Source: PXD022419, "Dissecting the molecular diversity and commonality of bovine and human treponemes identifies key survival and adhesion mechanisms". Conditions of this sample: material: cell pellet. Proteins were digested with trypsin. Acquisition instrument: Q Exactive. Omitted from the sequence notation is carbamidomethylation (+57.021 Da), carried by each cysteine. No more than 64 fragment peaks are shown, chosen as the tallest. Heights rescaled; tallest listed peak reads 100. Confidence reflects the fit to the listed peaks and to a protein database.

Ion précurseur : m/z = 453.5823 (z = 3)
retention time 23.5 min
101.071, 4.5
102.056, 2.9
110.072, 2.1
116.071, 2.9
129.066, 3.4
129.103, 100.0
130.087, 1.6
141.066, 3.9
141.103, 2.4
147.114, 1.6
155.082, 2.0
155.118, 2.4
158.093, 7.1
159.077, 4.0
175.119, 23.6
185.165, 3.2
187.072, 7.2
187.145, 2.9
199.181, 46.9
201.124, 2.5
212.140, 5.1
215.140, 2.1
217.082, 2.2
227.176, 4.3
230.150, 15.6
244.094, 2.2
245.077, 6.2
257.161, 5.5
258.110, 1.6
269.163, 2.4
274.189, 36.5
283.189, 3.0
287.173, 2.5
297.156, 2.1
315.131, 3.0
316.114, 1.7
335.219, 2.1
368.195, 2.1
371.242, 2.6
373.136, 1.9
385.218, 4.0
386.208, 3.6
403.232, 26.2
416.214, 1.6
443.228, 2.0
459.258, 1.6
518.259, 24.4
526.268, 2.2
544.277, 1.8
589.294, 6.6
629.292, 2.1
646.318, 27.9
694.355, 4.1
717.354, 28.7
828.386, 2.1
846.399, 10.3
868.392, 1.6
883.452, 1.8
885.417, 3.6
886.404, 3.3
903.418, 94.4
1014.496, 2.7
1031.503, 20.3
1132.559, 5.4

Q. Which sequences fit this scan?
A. LITKGEAGADEVR
Estimated confidence: 99%

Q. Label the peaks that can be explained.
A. 101.071 -> internal AG-CO | 102.056 -> imm E | 129.066 -> internal AG | 158.093 -> y1-NH3 | 159.077 -> internal GE-CO | 175.119 -> y1 | 187.072 -> internal GE | 187.145 -> internal IT-CO | 199.181 -> a2 | 212.140 -> internal TK-H2O | 215.140 -> internal IT | 217.082 -> internal DE-CO | 227.176 -> b2 | 230.150 -> internal TK | 244.094 -> internal GAD | 245.077 -> internal DE | 257.161 -> y2-NH3 | 258.110 -> internal GEA | 269.163 -> internal TKG-H2O | 274.189 -> y2 | 287.173 -> internal TKG | 315.131 -> internal GEAG | 316.114 -> internal ADE | 373.136 -> internal GADE | 385.218 -> y3-H2O | 386.208 -> y3-NH3 | 403.232 -> y3 | 416.214 -> internal TKGE | 518.259 -> y4 | 589.294 -> y5 | 629.292 -> y6-NH3 | 646.318 -> y6 | 717.354 -> y7 | 828.386 -> y8-H2O | 846.399 -> y8 | 885.417 -> y9-H2O | 903.418 -> y9 | 1014.496 -> y10-NH3 | 1031.503 -> y10 | 1132.559 -> y11

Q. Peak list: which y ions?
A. y1, y2, y3, y4, y5, y6, y7, y8, y9, y10 and y11.

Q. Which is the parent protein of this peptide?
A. 5'-nucleotidase, C-terminal domain protein (Modular protein) (FUT82_02800, A0A0B7GW18, Treponema phagedenis), residues 52 to 64.

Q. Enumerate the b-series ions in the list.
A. b2.

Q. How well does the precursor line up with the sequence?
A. Computed m/z 453.5807, giving +3.6 ppm error.